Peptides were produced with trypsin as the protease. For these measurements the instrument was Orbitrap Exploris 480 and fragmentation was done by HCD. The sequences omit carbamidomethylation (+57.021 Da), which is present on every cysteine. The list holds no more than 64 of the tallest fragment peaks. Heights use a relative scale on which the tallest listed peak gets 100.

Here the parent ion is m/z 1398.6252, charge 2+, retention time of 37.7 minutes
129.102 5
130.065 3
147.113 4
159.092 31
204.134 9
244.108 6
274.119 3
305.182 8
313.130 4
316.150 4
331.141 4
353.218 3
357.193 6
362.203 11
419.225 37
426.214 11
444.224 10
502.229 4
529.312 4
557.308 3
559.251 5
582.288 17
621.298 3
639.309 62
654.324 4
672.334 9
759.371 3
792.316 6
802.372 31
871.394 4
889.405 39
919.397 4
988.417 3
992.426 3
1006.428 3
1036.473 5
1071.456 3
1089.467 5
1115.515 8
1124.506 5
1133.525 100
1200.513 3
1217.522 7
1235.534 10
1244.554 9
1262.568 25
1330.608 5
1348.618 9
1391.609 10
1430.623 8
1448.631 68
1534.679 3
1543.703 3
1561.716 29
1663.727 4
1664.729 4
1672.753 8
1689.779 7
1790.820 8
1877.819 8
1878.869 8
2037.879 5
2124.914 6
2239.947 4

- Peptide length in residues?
  26 residues in total.

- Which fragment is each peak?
  1133.525 y11 | 1448.631 y14 | 639.309 y7 | 889.405 y9 | 419.225 y5 | 159.092 imm. W | 802.372 y8 | 1561.716 y15 | 1262.568 y12 | 582.288 y6 | 426.214 b4-H2O | 362.203 y4 | 1391.609 y13 | 444.224 b4 | 1235.534 b11 | 1348.618 b12 | 672.334 b6 | 204.134 y2 | 1244.554 y12-H2O | 1790.820 y17 | 1672.753 y16-NH3 | 305.182 y3 | 1115.515 y11-H2O | 1430.623 y14-H2O | 1689.779 y16 | 1217.522 b11-H2O | 244.108 internal GW | 2124.914 y20 | 357.193 b3 | 1036.473 y10 | 2037.879 y19 | 1089.467 b10-H2O | 129.102 y1-H2O | 1330.608 b12-H2O | 919.397 b8 | 316.150 internal SLD | 2239.947 y21 | 1664.729 b15 iso1 | 529.312 a5 | 331.141 internal GWS | 502.229 internal WSLD | 871.394 y9-H2O | 147.113 y1 | 654.324 b6-H2O | 313.130 internal GWS-H2O | 1663.727 b15 | 759.371 b7 | 988.417 b9-H2O | 1543.703 y15-H2O | 1534.679 b14 | 557.308 b5 | 1006.428 b9 | 274.119 internal WS | 621.298 y7-H2O

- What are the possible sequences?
  IGWSLDSCSTQLGEEPFSYGYGGTGK
Probability: 99%

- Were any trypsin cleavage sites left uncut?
  None.

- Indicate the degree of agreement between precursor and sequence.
  The error is -0.9 ppm, given a calculated m/z of 1398.6265.

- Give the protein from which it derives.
  Heterogeneous nuclear ribonucleoprotein U-like protein 1 (HNRNPUL1, Q9BUJ2), residues 284 to 309.

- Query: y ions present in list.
  y1, y2, y3, y4, y5, y6, y7, y8, y9, y10, y11, y12, y13, y14, y15, y16, y17, y19, y20 and y21.